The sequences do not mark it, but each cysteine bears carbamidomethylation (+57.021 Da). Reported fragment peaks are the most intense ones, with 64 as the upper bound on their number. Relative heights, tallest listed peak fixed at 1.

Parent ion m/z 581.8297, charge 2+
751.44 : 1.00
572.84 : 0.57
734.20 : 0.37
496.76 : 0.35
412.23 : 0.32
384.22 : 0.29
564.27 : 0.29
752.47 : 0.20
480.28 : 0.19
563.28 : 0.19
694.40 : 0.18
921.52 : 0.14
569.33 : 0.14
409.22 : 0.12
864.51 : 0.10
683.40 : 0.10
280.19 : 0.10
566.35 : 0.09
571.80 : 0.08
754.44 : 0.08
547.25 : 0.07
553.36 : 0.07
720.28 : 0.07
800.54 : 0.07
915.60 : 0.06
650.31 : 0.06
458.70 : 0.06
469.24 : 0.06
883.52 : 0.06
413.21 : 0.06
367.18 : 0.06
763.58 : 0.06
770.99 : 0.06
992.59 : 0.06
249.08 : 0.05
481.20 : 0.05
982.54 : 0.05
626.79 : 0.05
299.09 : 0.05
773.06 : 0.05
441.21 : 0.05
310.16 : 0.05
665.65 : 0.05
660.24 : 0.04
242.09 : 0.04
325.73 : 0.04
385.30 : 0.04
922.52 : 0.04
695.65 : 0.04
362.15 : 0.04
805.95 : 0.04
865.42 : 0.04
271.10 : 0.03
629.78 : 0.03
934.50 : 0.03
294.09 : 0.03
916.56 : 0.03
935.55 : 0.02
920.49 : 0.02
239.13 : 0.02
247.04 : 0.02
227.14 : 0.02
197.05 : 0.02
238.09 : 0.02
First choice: GLAGLGDVAEVR(+6) 0.99
Modified residues: a heavy SILAC label on R12
Calculated monoisotopic mass: 1161.6449 Da
Mass error: -0.1 ppm
Share of listed intensity explained: 64%
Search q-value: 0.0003
Neutral mass: 1161.645 Da
Fragment assignments:
280.19 y2
409.22 y3
480.28 y4
694.40 y6
751.44 y7
864.51 y8
921.52 y9
992.59 y10
496.76 y10^2
553.36 y11^2
242.09 b3
299.09 b4
412.23 b5
469.24 b6
683.40 b8
754.44 b9
883.52 b10
982.54 b11
566.35 b7-H2O
271.10 a4
384.22 a5
572.84 precursor-H2O^2
413.21 b5 iso1
481.20 y4 iso1
752.47 y7 iso1
922.52 y9 iso1

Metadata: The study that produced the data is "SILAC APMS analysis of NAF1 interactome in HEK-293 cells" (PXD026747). The sample originates from Homo sapiens. Sample details: strain: Flp-In T-REx 293; material: cells; time: 3 h induction. Peptides were produced with trypsin as the protease. Instrument = LTQ Orbitrap Elite. MS2 resolution: low (0.5 m/z tolerance).